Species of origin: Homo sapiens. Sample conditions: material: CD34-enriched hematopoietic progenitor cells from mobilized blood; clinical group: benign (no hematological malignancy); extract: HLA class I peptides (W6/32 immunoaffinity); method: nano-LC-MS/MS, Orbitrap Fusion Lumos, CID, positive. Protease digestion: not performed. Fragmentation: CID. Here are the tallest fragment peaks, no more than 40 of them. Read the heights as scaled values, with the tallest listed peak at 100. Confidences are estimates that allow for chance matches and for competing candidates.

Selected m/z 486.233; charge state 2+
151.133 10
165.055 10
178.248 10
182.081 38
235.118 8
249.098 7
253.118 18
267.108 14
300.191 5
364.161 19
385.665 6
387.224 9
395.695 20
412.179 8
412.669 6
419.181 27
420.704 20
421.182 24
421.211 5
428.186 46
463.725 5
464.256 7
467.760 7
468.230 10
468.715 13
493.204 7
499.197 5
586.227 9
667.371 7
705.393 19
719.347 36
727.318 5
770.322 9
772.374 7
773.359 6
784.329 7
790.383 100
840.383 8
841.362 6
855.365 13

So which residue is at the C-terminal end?
It is tyrosine (Y).

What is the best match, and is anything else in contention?
HPELNGAAY (almost certain)

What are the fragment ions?
182.081 is y_1, 253.118 is y_2, 235.118 is b_2, 364.161 is b_3, 719.347 is b_7, 790.383 is b_8, 395.695 is b_8(2+), 772.374 is b_8-18, 773.359 is b_8-17

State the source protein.
C-terminal-binding protein 1 (CTBP1, Q13363), residues 371 to 379.

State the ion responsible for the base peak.
Peak at m/z 790.383, assigned b_8: the first 8 residues (HPELNGAA), charge 1+.